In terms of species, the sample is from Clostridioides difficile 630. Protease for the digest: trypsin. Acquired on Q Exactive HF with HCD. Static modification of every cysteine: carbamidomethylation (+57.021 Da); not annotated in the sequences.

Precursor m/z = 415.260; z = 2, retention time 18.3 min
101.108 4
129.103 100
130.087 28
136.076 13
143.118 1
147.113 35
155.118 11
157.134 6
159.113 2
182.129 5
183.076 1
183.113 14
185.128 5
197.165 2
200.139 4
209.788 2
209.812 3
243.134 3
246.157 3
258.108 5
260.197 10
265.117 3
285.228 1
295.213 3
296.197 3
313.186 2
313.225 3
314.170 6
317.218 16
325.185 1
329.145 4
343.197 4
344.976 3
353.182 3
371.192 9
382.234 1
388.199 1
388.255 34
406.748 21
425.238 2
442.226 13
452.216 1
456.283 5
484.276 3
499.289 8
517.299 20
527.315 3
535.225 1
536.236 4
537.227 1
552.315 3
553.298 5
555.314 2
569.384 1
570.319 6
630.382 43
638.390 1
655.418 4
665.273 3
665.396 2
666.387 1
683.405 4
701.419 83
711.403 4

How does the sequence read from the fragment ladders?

Neutral precursor mass: 828.505 Da, from m/z 415.260 at charge 2+.

The y ladder begins at 19.018 (water plus a proton) and is read from the C-terminus:
y1 147.113: +128.095 = K
y2 260.197: +113.084 = L/I
y3 317.218: +57.021 = G
y4 388.255: +71.037 = A
y5 517.299: +129.044 = E
y6 630.382: +113.083 = L/I
y7 701.419: +71.037 = A
Taking the last y ion from MH+ leaves 128.09 = K

b ladder (N-terminus first), start = proton (1.007):
b2 200.139: +199.132 = possibly A + K (order not shown)
b3 313.225: +113.086 = L/I
b ion 570.319: +257.094 = possibly C(+57.02) + P, or E + Q (order not shown)
b ion 683.405: +113.086 = L/I
What remains between the final b ion and the whole peptide (MH+, less water)? 128.10 = K

The peptide in the match is KAIEAGLK, at 828.507 Da by calculation. Caveat: nothing in these steps tells L from I.

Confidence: 0.99
Fragment ions: 101.108 a1, 129.103 y1-18, 130.087 y1-17, 147.113 y1, 157.134 int AI-28, 182.129 b2-18, 183.113 b2-17, 185.128 int AI, 200.139 b2, 243.134 int IE, 258.108 int EAG, 260.197 y2, 285.228 a3, 295.213 b3-18, 296.197 b3-17, 313.225 b3, 314.170 int AIE, 317.218 y3, 371.192 int IEAG, 388.255 y4, 406.748 precursor-17(2+), 425.238 b4-17, 499.289 y5-18, 517.299 y5, 552.315 b6-18, 553.298 b6-17, 570.319 b6, 630.382 y6, 655.418 a7, 665.396 b7-18, 666.387 b7-17, 683.405 b7, 701.419 y7